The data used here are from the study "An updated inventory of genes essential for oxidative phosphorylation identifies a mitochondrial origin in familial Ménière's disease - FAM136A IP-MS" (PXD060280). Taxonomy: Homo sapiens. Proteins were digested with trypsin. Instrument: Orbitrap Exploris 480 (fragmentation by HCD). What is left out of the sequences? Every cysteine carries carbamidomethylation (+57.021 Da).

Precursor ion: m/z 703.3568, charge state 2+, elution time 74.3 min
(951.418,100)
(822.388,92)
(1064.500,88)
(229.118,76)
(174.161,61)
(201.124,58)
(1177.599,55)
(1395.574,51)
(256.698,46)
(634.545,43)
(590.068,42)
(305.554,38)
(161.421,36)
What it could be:
  EVLLEAQDM[Dioxidation]AVR (very weak, 35%)
  other (moderate, 65%)
Fragment assignments: a2 = 201.124; b2 = 229.118; y7 = 822.388; y8 = 951.418; y9 = 1064.500; y10 = 1177.599